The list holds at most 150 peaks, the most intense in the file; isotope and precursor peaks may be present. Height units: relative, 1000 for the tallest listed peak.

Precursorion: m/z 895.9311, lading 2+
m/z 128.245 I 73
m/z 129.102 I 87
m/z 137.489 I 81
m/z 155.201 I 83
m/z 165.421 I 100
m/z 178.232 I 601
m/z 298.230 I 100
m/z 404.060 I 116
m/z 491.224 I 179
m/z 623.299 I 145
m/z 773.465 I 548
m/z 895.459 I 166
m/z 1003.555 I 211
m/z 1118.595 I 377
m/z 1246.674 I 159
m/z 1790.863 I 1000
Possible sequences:
#1 DAQDDKDETPLFLGAR (90%)
Modified residues: none
Formula: C76H119N21O29
Monoisotopic mass: 1789.8483 Da
Precursor error: -0.3 ppm
Intensity explained: 57%
Cleavages seen: 4 of 15
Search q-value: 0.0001
Observed mass: 1789.848 Da
Peak annotations:
m/z 773.47: y7
m/z 1003.56: y9
m/z 1118.60: y10
m/z 1246.67: y11
m/z 1790.86: precursor

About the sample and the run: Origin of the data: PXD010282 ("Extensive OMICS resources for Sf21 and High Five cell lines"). Species listed for the study: Spodoptera frugiperda and Trichoplusia ni. The sample: strain: High Five; material: cells; extract: tryptic peptides, high pH reversed-phase prefractionated; method: MaxQuant Andromeda peak list, HCD FTMS. Digest: trypsin. The peak lists were processed by MaxQuant, which moves fragments of known charge to their 1+ m/z.